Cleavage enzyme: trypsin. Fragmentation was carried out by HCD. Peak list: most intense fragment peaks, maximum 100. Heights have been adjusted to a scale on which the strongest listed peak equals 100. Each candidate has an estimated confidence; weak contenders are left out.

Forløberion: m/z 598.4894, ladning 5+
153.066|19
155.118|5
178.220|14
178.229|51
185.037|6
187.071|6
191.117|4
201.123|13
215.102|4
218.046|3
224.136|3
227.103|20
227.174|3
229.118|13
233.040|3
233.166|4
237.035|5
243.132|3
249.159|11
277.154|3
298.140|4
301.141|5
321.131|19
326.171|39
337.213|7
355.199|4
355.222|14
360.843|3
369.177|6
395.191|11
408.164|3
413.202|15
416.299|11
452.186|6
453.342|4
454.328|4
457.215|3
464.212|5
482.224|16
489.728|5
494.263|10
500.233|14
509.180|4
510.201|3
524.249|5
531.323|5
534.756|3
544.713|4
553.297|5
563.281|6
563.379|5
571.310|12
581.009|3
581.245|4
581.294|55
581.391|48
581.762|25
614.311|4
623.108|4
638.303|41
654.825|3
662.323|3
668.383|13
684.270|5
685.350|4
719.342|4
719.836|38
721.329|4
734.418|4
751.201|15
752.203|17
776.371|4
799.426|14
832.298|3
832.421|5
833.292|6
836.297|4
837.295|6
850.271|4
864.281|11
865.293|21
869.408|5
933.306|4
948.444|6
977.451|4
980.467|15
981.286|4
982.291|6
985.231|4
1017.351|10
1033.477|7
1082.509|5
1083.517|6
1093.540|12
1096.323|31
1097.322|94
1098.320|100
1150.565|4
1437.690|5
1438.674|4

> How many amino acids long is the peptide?
The peptide has 26 residues.

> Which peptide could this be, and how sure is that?
VEESGEHVILGTGELYLDC(mmts)VMHDLRK
Estimated probability: 0.99
Alternative assignments: none

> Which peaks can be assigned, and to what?
201.123 [a2]; 229.118 [b2]; 416.299 [y3]; 524.249 [y8++]; 531.323 [y4]; 581.762 [y9++]; 638.303 [y10++]; 654.825 [b13++]; 668.383 [y5]; 719.342 [b14++]; 719.836 [y11++]; 776.371 [y12++]; 799.426 [y6]; 869.408 [y14++]; 948.444 [y16++]; 980.467 [b9]; 1093.540 [b10]; 1150.565 [b11]; 1437.690 [b14]; 1438.674 [y11]

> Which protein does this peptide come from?
116 kDa U5 small nuclear ribonucleoprotein component (Eftud2, O08810), residues 620 to 645.

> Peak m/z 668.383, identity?
The annotation at m/z 668.383 is y5, which stands for the last 5 residues (HDLRK), charge 1+.

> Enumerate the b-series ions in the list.
b2, b9, b10, b11, b13 and b14.